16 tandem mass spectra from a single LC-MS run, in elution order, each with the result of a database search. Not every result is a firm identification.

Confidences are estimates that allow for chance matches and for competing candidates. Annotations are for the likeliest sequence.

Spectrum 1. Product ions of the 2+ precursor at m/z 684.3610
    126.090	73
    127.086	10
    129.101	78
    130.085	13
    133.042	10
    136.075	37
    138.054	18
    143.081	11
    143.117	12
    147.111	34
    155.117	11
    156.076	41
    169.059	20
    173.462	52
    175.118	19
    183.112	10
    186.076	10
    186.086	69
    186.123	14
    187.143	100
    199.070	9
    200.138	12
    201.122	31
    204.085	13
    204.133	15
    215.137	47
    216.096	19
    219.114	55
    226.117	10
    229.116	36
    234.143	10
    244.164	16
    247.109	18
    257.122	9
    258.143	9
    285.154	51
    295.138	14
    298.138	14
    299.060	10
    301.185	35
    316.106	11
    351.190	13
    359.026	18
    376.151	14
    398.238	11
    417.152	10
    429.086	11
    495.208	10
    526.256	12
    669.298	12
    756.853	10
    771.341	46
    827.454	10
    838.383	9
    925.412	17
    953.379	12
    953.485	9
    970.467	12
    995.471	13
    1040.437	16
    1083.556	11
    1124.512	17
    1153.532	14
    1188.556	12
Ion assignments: 186.086 is b2, 285.154 is b3, 771.341 is y7, 156.076 is y1, 169.059 is b2-NH3, 970.467 is y9, 1083.556 is y10, 316.106 is y2, 398.238 is b4, 417.152 is y3, 133.042 is Imm-C(cam), 258.143 is GTV internal
Assignment: GQVLAKPGTVTC[Carbamidomethyl]H
Posterior probability: 99%
Theoretical neutral mass: 1366.7027 Da
Cleavage: one end was not made by the enzyme

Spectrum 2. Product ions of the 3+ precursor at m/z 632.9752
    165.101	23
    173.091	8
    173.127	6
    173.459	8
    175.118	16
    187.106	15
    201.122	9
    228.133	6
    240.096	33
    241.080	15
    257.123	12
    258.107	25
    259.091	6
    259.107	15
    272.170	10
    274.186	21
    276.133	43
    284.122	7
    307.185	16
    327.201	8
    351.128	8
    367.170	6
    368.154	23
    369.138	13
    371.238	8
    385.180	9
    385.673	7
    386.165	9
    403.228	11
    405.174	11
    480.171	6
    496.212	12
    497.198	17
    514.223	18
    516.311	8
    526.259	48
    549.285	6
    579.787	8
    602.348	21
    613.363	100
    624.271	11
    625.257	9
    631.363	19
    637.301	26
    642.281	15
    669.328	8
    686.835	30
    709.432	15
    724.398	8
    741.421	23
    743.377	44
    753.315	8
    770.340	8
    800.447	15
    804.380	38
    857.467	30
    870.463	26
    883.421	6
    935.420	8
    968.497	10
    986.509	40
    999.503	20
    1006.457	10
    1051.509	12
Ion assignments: 613.363 is y5, 240.096 is b2-NH3, 870.463 is y7, 741.421 is y6, 368.154 is b3-NH3, 274.186 is y2, 999.503 is y8, 514.223 is b4, 497.198 is b4-NH3, 307.185 is y5^2, 175.118 is y1, 642.281 is b5, 496.212 is b4-H2O, 257.123 is b2, 624.271 is b5-H2O, 403.228 is y3, 625.257 is b5-NH3, 386.165 is QQE internal, 385.180 is b3, 753.315 is b6-NH3, 724.398 is y6-NH3, 770.340 is b6, 516.311 is y4, 367.170 is b3-H2O
Assignment: QQQEQQQEEQPLEVR
Posterior probability: 99%
Theoretical neutral mass: 1895.8973 Da
Cleavage: one end was not made by the enzyme

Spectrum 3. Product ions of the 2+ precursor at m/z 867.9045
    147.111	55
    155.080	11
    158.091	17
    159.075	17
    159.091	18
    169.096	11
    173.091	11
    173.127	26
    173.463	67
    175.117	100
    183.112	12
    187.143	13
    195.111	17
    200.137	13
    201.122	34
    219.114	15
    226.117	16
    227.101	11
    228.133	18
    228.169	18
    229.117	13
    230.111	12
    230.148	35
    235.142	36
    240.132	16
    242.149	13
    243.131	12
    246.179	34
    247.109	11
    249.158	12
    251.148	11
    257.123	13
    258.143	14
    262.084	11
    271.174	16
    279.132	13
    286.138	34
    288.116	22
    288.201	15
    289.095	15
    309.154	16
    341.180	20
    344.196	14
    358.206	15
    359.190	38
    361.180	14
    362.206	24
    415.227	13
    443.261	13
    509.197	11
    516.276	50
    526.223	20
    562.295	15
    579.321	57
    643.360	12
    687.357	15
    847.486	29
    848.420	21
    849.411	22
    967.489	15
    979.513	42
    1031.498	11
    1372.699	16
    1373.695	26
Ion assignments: 175.117 is y1, 158.091 is y1-NH3, 271.174 is y2-NH3, 288.201 is y2, 643.360 is y5, 155.080 is b2-H2O, 1031.498 is y8, 173.091 is b2
Assignment: TATDDQAQEMHAFIR selected as M+1
Posterior probability: 55%
Alternatives: anything else (45%)

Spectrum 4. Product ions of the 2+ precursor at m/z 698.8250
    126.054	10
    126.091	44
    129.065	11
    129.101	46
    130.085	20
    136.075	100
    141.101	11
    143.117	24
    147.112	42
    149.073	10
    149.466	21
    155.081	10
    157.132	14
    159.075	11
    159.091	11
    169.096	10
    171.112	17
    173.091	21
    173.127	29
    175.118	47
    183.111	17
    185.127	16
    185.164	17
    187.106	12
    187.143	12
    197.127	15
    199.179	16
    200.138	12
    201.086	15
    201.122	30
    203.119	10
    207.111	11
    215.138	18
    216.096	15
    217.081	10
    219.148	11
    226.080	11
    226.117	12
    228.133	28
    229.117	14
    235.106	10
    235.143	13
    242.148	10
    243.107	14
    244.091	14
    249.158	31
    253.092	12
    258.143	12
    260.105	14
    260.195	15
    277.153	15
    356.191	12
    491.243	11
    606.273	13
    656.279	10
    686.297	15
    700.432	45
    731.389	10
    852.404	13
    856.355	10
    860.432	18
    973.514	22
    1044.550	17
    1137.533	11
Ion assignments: 129.101 is y1-H2O, 147.112 is y1, 130.085 is y1-NH3, 260.105 is b2, 258.143 is y2-H2O, 1137.533 is y10, 491.243 is y4
Assignment: MQDEFALASQEK
Posterior probability: 30%
Alternatives: anything else (70%)

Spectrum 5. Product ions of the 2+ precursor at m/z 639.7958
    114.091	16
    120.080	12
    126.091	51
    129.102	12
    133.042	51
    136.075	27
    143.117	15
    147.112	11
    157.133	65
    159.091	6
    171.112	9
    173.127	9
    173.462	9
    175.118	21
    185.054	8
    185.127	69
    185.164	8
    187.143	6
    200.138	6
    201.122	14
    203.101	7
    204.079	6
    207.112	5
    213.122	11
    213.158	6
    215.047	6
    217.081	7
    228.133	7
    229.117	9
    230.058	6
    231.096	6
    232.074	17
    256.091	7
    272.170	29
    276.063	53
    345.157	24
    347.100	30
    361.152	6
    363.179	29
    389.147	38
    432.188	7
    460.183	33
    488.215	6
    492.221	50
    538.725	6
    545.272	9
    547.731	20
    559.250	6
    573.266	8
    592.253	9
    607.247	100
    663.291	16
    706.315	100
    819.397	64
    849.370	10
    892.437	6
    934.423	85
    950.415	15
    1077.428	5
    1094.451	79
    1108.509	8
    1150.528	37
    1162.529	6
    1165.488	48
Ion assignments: 607.247 is y5, 706.315 is y6, 934.423 is y8, 1094.451 is y9, 185.127 is b2, 157.133 is a2, 819.397 is y7, 276.063 is C[Carbamidomethyl]D internal, 133.042 is Imm-C(cam), 492.221 is y4, 1165.488 is y10, 389.147 is C[Carbamidomethyl]DL internal, 460.183 is b4, 347.100 is AC[Carbamidomethyl]D internal, 345.157 is b3, 547.731 is y9^2, 232.074 is AC[Carbamidomethyl] internal, 201.122 is DL-CO internal, 129.102 is y1-H2O, 147.112 is y1, 545.272 is a5, 229.117 is DL internal, 573.266 is b5, 185.164 is LV-CO internal, 432.188 is a4, 538.725 is y9-H2O^2, 488.215 is C[Carbamidomethyl]DLV internal, 204.079 is AC[Carbamidomethyl]-CO internal, 213.158 is LV internal, 1077.428 is y9-NH3
Assignment: IAC[Carbamidomethyl]DLVDEGHK, carrying a sodium ion in place of a proton (+21.982 Da) at an undetermined site
Posterior probability: 90%

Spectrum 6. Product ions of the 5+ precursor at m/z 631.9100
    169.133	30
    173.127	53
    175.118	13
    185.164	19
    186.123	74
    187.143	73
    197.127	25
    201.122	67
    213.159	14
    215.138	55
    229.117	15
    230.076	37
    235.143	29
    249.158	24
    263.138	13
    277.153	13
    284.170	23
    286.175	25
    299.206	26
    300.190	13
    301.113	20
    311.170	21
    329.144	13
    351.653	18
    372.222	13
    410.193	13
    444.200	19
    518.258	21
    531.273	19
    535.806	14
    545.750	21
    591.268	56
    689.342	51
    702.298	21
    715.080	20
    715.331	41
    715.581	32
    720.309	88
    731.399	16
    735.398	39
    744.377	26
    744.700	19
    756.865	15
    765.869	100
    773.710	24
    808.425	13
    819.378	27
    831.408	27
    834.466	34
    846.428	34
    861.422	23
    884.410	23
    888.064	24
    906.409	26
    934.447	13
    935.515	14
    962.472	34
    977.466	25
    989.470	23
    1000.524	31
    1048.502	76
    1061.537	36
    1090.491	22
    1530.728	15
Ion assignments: 720.309 is y5, 591.268 is y4, 689.342 is b20^3, 819.378 is y6, 906.409 is y7, 299.206 is b3, 284.170 is y2, 1090.491 is y9, 545.750 is y9^2, 702.298 is y5-H2O, 311.170 is PVN internal, 444.200 is y3, 351.653 is y5-H2O^2, 535.806 is b10^2, 410.193 is y6^2
Assignment: LGKPVNPNLHVGIC[Carbamidomethyl]GEHGGD[Methyl]PSSVEFC[Carbamidomethyl]HK
Posterior probability: 25%
Alternatives: LGKPVNPNLHVGIC[Carbamidomethyl]GE[Methyl]HGGDPSSVEFC[Carbamidomethyl]HK (10%); anything else (65%)

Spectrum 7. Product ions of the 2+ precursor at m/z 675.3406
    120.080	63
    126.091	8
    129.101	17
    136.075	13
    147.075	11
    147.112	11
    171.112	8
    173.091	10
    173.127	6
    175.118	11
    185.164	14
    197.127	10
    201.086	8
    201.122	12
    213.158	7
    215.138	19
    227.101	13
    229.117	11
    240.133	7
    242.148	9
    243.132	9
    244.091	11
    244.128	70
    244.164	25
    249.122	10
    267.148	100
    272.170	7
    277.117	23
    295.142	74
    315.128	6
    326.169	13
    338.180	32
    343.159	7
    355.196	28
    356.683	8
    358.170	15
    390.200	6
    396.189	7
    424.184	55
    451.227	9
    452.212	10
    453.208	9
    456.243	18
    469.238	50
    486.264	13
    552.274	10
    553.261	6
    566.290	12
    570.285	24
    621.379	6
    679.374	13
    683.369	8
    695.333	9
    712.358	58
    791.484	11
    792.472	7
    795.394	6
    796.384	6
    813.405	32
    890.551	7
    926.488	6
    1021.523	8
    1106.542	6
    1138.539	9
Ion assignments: 267.148 is a2, 295.142 is b2, 244.128 is y2, 120.080 is Imm-F, 712.358 is y6, 424.184 is b3, 469.238 is y4-NH3, 813.405 is y7, 355.196 is PEK internal, 277.117 is FE internal, 215.138 is IT internal, 456.243 is TPEK internal, 358.170 is y3, 486.264 is y4, 227.101 is y2-NH3, 566.290 is PEKNP internal, 147.075 is y1, 197.127 is IT-H2O internal, 249.122 is FE-CO internal, 243.132 is EI internal, 695.333 is y6-NH3, 356.683 is y6^2, 396.189 is a3, 796.384 is y7-NH3, 795.394 is y7-H2O, 926.488 is y8, 1106.542 is b9, 390.200 is FEI internal
Assignment: FFEITPEKNPQ
Posterior probability: 99%
Theoretical neutral mass: 1348.6663 Da
Cleavage: one end was not made by the enzyme

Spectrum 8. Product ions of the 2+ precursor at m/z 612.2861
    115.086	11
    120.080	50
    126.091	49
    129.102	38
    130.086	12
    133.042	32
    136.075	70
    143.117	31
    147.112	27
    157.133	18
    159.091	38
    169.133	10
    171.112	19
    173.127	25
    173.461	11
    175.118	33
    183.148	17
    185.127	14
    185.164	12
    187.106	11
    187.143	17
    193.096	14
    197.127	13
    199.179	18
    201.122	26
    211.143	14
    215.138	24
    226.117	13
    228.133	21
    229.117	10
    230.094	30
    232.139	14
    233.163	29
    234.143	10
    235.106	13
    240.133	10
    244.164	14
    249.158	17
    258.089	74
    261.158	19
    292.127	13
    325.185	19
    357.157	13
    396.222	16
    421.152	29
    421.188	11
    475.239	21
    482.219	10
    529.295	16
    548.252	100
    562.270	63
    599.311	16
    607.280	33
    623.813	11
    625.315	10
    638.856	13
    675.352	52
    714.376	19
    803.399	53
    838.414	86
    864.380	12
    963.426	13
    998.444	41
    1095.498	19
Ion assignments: 548.252 is y9^2, 838.414 is y7, 136.075 is Imm-Y, 562.270 is y5, 675.352 is y6, 998.444 is y8, 159.091 is Imm-W, 175.118 is y1, 133.042 is Imm-C(cam), 421.152 is PC[Carbamidomethyl]Y internal, 475.239 is y4, 1095.498 is y9, 232.139 is y2, 226.117 is b3
Assignment: GAPC[Carbamidomethyl]YISGWGR
Posterior probability: 99%
Theoretical neutral mass: 1222.5553 Da
Cleavage: one end was not made by the enzyme

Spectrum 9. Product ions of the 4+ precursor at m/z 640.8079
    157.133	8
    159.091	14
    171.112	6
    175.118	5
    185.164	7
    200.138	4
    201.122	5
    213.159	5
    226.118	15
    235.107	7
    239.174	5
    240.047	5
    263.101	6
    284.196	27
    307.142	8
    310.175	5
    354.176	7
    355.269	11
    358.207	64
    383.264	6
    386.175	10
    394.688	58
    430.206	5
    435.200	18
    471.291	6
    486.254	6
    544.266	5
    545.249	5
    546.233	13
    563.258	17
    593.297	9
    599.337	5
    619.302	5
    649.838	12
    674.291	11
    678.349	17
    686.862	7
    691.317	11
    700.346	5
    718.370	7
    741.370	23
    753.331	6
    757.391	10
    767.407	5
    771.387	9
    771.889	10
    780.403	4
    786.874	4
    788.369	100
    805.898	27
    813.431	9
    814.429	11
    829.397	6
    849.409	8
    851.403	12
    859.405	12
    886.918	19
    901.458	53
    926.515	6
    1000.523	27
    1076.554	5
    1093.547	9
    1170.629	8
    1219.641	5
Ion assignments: no assignments
Assignment: no peptide assigned

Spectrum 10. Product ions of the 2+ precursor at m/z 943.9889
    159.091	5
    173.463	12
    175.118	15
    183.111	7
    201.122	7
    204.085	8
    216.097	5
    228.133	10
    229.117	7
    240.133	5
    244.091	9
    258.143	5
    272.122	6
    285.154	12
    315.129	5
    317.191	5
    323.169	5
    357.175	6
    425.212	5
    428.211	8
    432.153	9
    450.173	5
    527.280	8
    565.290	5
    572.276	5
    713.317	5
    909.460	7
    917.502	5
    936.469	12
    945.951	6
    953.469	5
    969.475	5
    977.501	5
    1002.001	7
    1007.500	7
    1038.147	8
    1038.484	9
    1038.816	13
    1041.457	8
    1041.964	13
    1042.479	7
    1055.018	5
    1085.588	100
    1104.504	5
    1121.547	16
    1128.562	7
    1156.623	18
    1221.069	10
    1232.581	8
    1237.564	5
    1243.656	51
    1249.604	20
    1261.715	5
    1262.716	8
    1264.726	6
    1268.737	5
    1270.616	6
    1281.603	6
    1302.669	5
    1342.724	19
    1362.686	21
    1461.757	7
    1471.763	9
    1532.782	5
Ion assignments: no assignments
Assignment: unknown

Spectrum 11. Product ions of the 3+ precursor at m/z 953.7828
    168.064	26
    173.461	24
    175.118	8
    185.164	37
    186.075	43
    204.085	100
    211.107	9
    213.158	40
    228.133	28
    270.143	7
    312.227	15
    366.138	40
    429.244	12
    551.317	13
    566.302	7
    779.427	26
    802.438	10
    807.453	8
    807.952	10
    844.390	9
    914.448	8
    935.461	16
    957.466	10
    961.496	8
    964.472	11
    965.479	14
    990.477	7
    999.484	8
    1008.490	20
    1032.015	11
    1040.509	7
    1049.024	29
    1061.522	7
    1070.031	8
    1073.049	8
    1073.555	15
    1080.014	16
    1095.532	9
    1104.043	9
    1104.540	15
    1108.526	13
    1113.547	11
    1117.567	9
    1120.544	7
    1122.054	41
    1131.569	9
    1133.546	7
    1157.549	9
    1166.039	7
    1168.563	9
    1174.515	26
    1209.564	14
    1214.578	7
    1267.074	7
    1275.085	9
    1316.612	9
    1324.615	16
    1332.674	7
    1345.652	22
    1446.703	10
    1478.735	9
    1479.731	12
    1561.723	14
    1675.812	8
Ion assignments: no assignments
Assignment: no reliable match

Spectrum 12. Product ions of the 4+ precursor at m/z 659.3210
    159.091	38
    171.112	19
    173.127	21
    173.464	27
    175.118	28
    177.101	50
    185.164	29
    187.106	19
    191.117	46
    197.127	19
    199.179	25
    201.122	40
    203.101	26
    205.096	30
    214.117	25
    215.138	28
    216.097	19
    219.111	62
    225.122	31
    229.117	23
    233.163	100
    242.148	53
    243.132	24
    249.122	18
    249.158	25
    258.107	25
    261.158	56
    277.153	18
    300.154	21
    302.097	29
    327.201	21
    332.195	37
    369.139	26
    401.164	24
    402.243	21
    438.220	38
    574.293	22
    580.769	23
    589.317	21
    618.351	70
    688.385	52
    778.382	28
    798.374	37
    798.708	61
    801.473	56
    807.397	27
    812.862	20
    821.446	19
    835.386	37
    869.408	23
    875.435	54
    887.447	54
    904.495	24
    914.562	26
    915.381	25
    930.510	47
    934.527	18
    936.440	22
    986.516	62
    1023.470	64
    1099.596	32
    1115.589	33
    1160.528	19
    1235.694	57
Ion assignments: 1023.470 is y8, 798.708 is y20^3 isotope, 242.148 is b2, 798.374 is y20^3, 225.122 is b2-NH3, 175.118 is y1, 807.397 is y6, 580.769 is y9^2, 869.408 is y14^2, 936.440 is y7, 402.243 is y3, 812.862 is y13^2, 1160.528 is y9
Assignment: LQGFSHNILETSFHSEFEEINR
Posterior probability: 90%
Theoretical neutral mass: 2633.2510 Da
Cleavage: one end was not made by the enzyme

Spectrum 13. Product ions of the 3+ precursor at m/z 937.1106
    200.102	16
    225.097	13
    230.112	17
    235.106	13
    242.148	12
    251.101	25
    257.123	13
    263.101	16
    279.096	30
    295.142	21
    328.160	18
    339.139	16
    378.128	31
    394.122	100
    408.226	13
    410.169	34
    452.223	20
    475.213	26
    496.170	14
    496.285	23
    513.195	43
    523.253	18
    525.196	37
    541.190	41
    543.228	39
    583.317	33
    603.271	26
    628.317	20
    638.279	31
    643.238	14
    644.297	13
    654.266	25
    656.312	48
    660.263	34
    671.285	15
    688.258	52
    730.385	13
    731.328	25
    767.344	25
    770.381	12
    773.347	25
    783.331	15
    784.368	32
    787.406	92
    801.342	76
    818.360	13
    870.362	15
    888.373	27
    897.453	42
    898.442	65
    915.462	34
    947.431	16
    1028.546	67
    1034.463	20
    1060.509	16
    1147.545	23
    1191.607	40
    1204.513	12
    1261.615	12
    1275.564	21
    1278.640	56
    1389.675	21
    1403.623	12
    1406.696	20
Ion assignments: 394.122 is b3, 787.406 is y7, 801.342 is b6, 1028.546 is y9, 898.442 is y8-NH3, 1278.640 is y11, 688.258 is b5, 513.195 is a4, 897.453 is y8-H2O, 541.190 is b4, 1191.607 is y10, 525.196 is DDFF internal, 915.462 is y8, 660.263 is a5, 410.169 is DFF internal, 583.317 is y5, 378.128 is DDF internal, 279.096 is b2, 888.373 is b7, 251.101 is a2, 773.347 is a6, 496.285 is y4, 295.142 is FF internal, 1389.675 is y12-NH3, 1406.696 is y12, 452.223 is SHNI internal, 328.160 is QAQ internal, 523.253 is DFFL internal, 230.112 is TQ internal, 200.102 is QA internal, 339.139 is SHN internal, 263.101 is DF internal, 783.331 is b6-H2O, 870.362 is b7-H2O, 730.385 is y6, 235.106 is FS internal, 408.226 is FFL internal, 225.097 is SH internal, 257.123 is QQ internal, 1261.615 is y11-NH3, 242.148 is LQ internal, 770.381 is y7-NH3, 1204.513 is b10
Assignment: YDDFFLSSTQAQQSYLQGFSHNIL
Posterior probability: 99%
Theoretical neutral mass: 2808.3031 Da
Cleavage: one end was not made by the enzyme

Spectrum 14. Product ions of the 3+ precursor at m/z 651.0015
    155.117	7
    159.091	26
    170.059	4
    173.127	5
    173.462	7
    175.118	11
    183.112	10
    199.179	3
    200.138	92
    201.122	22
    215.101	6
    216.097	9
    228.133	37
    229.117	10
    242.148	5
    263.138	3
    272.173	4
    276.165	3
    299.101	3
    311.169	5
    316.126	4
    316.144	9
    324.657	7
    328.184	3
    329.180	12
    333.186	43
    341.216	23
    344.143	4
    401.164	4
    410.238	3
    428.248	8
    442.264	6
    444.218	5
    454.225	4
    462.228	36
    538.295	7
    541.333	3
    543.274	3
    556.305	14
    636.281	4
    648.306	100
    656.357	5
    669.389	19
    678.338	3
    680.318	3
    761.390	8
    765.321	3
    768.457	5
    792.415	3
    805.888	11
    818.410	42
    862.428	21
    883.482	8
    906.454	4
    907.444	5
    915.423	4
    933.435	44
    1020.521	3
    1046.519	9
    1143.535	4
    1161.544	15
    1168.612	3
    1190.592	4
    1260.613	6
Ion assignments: 648.306 is y5, 200.138 is a2, 933.435 is y8, 333.186 is y3, 818.410 is y7, 228.133 is b2, 462.228 is y4, 159.091 is Imm-W, 341.216 is b3, 201.122 is LS internal, 862.428 is y15^2, 669.389 is b6, 556.305 is b5, 329.180 is LSQ internal, 805.888 is y14^2, 175.118 is y1, 183.112 is LS-H2O internal, 229.117 is ID internal, 216.097 is SQ internal, 316.144 is y5-NH3^2, 1046.519 is y9, 428.248 is b4, 761.390 is y6, 538.295 is b5-H2O, 324.657 is y5^2, 442.264 is ILSQ internal, 311.169 is LSQ-H2O internal, 173.127 is LS-CO internal, 768.457 is b7, 444.218 is y4-H2O, 242.148 is QI internal, 1190.592 is b11, 316.126 is WE internal, 915.423 is y8-H2O, 410.238 is b4-H2O, 276.165 is y2
Assignment: NILSQIVDIDGIWEGTR with a sodium ion in place of a proton (+21.982 Da) (unlocalised)
Posterior probability: 90%

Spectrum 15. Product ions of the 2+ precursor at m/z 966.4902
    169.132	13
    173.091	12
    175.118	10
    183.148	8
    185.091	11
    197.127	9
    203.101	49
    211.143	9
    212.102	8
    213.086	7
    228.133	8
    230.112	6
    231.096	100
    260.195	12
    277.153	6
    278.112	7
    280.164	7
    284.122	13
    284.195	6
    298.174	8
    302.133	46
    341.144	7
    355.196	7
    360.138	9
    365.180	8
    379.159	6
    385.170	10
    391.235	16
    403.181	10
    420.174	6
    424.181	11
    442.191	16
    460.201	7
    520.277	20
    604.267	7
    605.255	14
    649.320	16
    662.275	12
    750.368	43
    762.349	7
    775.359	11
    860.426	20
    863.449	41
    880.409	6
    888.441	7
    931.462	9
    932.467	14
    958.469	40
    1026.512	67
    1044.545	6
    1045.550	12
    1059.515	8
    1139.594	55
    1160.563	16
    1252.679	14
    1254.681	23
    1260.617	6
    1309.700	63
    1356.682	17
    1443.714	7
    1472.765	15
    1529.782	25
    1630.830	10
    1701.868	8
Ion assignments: no assignments
Assignment: no confident match

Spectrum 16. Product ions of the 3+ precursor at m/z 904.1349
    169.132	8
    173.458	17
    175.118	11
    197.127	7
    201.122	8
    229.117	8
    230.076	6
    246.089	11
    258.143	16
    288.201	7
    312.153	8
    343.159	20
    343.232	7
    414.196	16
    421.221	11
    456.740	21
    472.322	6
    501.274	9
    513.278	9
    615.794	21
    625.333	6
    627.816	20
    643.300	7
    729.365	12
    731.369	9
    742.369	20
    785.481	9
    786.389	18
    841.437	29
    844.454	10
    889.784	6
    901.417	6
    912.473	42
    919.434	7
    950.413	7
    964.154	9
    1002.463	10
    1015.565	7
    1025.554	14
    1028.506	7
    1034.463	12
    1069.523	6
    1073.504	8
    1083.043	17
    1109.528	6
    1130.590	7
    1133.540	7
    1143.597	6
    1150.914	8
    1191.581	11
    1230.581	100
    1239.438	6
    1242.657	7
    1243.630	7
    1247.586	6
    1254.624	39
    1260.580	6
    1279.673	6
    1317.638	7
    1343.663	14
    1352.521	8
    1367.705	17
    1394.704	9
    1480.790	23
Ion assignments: 1230.581 is y10, 912.473 is b8, 1254.624 is b11, 841.437 is b7, 1480.790 is b13, 456.740 is b8^2, 615.794 is y10^2, 627.816 is b11^2, 742.369 is b6, 343.159 is IND internal, 786.389 is y13^2, 1367.705 is b12, 414.196 is AIND internal, 1025.554 is b9, 1343.663 is y11, 1034.463 is y8, 421.221 is b7^2, 513.278 is b9^2, 169.132 is PV-CO internal, 201.122 is EV-CO internal, 229.117 is EV internal, 312.153 is PVD internal, 197.127 is PV internal, 919.434 is y7, 643.300 is b5, 230.076 is ND internal, 625.333 is y5
Assignment: RDD[Methyl]IEVVAINDLLPVDYMAYMLK
Posterior probability: 35%
Alternatives: RD[Methyl]DIEVVAINDLLPVDYMAYMLK (35%); RDDIE[Methyl]VVAINDLLPVDYMAYMLK (15%); R[Methyl]DDIEVVAINDLLPVDYMAYMLK (10%)

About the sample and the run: Conditions of this sample: organism: mouse gut microbiome with Escherichia coli spike-in; material: feces peptides spiked with E. coli peptides; treatment: 13C-labeled E. coli peptide spike-in; dose: 50 atom% 13C. Digested with trypsin. MS instrument: Orbitrap Fusion | fragmentation: HCD.